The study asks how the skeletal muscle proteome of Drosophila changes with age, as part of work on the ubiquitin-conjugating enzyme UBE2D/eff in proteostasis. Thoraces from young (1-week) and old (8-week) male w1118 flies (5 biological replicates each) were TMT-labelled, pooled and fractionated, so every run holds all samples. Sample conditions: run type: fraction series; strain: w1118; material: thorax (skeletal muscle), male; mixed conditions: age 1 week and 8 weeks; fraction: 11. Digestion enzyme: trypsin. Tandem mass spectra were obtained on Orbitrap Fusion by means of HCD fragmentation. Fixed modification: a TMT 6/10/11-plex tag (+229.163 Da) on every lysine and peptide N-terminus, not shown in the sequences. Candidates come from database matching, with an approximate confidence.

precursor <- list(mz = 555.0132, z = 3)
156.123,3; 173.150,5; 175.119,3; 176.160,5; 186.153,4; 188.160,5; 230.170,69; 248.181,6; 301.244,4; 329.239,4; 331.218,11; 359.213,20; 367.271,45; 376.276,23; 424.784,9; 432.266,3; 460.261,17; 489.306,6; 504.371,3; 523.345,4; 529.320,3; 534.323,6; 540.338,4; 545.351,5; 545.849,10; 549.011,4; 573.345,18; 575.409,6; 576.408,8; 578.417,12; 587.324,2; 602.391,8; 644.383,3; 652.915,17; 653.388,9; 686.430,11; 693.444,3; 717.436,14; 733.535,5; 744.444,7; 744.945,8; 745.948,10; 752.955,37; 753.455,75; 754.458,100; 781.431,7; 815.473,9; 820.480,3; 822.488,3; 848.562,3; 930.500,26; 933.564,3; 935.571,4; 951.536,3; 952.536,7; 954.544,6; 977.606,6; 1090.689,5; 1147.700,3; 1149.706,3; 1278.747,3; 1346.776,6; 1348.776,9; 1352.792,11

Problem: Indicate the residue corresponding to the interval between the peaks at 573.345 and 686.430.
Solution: Gap of 113.085 observed, consistent with residue mass 113.084 for leucine or isoleucine (L/I).

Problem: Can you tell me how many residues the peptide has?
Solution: 8 residues in total.

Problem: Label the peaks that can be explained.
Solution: 376.28 y1+ | 733.54 y2+ | 367.27 y2++ | 848.56 y3+ | 424.78 y3++ | 977.61 y4+ | 489.31 y4++ | 1090.69 y5+ | 545.85 y5++ | 602.39 y6++ | 652.92 y7++ | 359.21 b1+ | 460.26 b2+ | 573.35 b3+ | 686.43 b4+ | 815.47 b5+ | 930.50 b6+ | 644.38 b7++ | 331.22 a1+ | 432.27 a2+ | 545.35 a3+ | 549.01 parent-H2O+++ | 230.17 intact tag

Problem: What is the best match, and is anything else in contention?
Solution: ETIIEDKK
How sure: 99%

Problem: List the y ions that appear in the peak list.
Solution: y1, y2, y3, y4, y5, y6 and y7.

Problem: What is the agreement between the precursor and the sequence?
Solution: +0.3 ppm, based on a calculated m/z of 555.0130.

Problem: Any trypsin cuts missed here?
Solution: 1 missed: after K7.

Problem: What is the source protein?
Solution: Diacylglycerol kinase (Dmel\CG31140, A0A0B4KHZ4), residues 1092 to 1099 (not unique: other genes encoding it, 2).